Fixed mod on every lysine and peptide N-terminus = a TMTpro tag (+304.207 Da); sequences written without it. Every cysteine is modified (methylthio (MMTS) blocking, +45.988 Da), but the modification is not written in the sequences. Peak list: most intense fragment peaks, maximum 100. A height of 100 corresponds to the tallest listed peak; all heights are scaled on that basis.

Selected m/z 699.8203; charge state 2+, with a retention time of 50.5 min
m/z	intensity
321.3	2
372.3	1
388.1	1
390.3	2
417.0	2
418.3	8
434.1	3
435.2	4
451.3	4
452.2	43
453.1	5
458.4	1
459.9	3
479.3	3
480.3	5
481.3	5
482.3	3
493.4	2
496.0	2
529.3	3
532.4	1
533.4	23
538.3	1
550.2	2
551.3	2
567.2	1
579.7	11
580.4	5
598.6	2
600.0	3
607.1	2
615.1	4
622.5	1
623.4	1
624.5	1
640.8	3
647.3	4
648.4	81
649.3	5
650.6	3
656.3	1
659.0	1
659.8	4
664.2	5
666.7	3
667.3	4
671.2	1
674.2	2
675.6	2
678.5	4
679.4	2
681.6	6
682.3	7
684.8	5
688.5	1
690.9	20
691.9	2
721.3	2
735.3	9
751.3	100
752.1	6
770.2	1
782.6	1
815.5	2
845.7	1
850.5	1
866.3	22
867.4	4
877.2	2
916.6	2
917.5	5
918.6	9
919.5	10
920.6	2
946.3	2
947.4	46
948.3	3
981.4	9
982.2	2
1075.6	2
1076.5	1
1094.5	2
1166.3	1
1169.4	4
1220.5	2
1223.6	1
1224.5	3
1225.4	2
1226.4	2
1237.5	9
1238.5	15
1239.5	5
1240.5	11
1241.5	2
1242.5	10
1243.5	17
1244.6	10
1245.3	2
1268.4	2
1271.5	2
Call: LDDSPDQCR 99%
Matched intensity: 61%
Bonds covered: 6 of 8
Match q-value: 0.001
Protein match: Ankyrin-3 (ANK3, Q12955)
Position in protein: 4226-4234
Species: Homo sapiens
Precursor neutral mass: 1397.626 Da
Order not fixed by the main ion series: P5-D6, Q7-C8
Fragment ions: 418.3 is b1 | 435.2 is y3-17 | 452.2 is y3 | 453.1 is y3+i | 533.4 is b2 | 550.2 is y4-17 | 648.4 is b3 | 649.3 is b3+i | 664.2 is y5 | 690.9 is prec-18^2 | 735.3 is b4 | 751.3 is y6 | 752.1 is y6+i | 866.3 is y7 | 867.4 is y7+i | 919.5 is a6 | 947.4 is b6 | 948.3 is b6+i | 981.4 is y8 | 982.2 is y8+i | 1224.5 is b8 | 1225.4 is b8+i

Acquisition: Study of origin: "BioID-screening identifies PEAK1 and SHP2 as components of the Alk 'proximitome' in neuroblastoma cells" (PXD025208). The material is from Homo sapiens. Experimental condition: strain: neuroblastoma cell line expressing inducible ALK-BirA*; material: cells; extract: streptavidin pull-down of biotinylated proteins. Peptides were generated by digestion with trypsin. Setup: Orbitrap Fusion Lumos, CID. Expect fragment mass errors of up to 0.5 m/z.